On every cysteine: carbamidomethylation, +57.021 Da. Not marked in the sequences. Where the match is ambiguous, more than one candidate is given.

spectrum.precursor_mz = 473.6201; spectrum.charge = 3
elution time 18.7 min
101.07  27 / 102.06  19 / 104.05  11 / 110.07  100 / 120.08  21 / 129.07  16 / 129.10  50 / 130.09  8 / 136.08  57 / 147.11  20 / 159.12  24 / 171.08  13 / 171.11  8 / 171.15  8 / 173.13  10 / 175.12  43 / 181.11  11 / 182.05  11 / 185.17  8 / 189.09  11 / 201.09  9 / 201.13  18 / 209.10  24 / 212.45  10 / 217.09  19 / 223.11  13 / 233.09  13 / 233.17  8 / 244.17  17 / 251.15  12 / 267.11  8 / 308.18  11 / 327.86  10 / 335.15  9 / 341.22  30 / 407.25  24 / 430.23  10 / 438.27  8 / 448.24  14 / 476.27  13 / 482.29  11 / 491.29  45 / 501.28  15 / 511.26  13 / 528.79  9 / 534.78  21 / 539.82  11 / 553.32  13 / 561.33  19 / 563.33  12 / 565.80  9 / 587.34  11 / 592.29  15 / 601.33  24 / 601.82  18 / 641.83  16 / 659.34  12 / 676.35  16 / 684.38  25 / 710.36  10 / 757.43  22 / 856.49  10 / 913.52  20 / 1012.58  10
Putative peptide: HAVVVGVYRPPPK (confidence 0.99)
Modified residues: none; Elemental formula: C67H107N19O15; Calculated monoisotopic mass: 1417.8194 Da; Intensity explained: 46%; Cleavages seen: 10 of 12; Protein match: rRNA 2'-O-methyltransferase fibrillarin (FBL, P22087); Protein positions: 306-318
Annotated peaks: 110.07 [immonium H] | 129.10 [y1-H2O] | 130.09 [y1-NH3] | 136.08 [immonium Y] | 147.11 [y1] | 171.11 [y3^2] | 181.11 [a2] | 209.10 [b2] | 244.17 [y2] | 308.18 [b3] | 341.22 [y3] | 407.25 [b4] | 438.27 [y4] | 476.27 [int GVYR] | 482.29 [b9-H2O^2] | 491.29 [b9^2] | 539.82 [b10^2] | 563.33 [b6] | 757.43 [y6] | 856.49 [y7] | 913.52 [y8] | 1012.58 [y9]

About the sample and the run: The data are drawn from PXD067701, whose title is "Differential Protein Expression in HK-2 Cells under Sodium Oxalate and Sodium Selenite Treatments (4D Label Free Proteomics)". Sample origin: Homo sapiens. Experimental condition: strain: HK-2; material: cells. Digested with trypsin. The mass spectrometer used was Q Exactive, with HCD as the fragmentation method.